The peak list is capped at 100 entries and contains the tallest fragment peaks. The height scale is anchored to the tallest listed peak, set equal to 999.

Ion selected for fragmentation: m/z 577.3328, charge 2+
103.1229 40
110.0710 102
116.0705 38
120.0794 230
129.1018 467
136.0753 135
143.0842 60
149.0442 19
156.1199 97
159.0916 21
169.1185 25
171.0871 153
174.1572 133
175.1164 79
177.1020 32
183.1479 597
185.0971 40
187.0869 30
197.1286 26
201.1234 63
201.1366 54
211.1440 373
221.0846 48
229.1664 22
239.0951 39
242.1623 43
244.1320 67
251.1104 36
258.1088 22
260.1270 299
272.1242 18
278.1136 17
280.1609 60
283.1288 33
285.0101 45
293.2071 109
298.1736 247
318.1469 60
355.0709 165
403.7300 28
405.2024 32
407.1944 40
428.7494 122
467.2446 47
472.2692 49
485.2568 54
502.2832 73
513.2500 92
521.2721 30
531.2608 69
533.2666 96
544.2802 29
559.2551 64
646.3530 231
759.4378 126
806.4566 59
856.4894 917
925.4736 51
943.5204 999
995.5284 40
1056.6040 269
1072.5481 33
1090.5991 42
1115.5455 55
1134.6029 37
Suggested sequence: PLSPLLQTER
How sure: 99%
Modified residues: none | Chemical formula: C51H88N14O16 | Calculated mass: 1152.6503 Da | Explained intensity: 54% | Bonds covered: 8 of 9 | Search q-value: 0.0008 | Precursor neutral mass: 1152.651 Da | Termini: one end was not made by the enzyme
Peak labels: 175.1164 (y(1)), 183.1479 (a(2)), 201.1234 (internal-LS), 211.1440 (b(2)), 280.1609 (b(3)-H2O), 298.1736 (b(3)), 405.2024 (y(3)), 428.7494 (y(7)++), 472.2692 (y(8)++), 533.2666 (y(4)), 646.3530 (y(5)), 759.4378 (y(6)), 856.4894 (y(7)), 943.5204 (y(8)), 1056.6040 (y(9))

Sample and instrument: The sample was digested using trypsin.